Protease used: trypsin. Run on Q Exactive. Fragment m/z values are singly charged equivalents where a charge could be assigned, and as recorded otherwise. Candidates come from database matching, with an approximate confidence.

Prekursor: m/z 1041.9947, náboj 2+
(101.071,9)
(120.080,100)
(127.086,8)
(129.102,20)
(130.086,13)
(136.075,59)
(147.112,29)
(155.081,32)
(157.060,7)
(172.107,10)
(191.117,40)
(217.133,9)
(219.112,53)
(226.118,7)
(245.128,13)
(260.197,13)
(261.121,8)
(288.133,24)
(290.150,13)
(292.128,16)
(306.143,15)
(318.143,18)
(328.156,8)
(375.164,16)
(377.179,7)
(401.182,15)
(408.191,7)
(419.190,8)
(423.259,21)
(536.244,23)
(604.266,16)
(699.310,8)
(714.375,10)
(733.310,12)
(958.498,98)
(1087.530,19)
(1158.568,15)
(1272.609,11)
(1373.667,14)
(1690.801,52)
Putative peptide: FASSPGYTNAEPFYQYLK, firm, 99%
Mods: none; Theoretical neutral mass: 2081.9735 Da; Explained intensity: 90%; Bonds covered: 12 of 17; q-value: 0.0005; Measured neutral mass: 2081.975 Da; Order not fixed by the main ion series: F1-A2, P5-Y7, P12-F13, Y14-Q15
Marked peaks: imm. Q at 101.071 | imm. F at 120.080 | internal PG-28 at 127.086 | y1-18 at 129.102 | y1-17 at 130.086 | imm. Y at 136.075 | y1 at 147.112 | internal PG at 155.081 | a2 at 191.117 | internal PF-28 at 217.133 | b2 at 219.112 | internal PF at 245.128 | y2 at 260.197 | b3-18 at 288.133 | internal YQ at 292.128 | b3 at 306.143 | internal PGY at 318.143 | b4-18 at 375.164 | internal PFY at 408.191 | internal PGYT at 419.190 | y3 at 423.259 | internal PFYQ at 536.244 | internal PGYTNA at 604.266 | internal PFYQY at 699.310 | y5 at 714.375 | y7 at 958.498 | y8 at 1087.530 | y9 at 1158.568 | y10 at 1272.609 | y11 at 1373.667 | y14 at 1690.801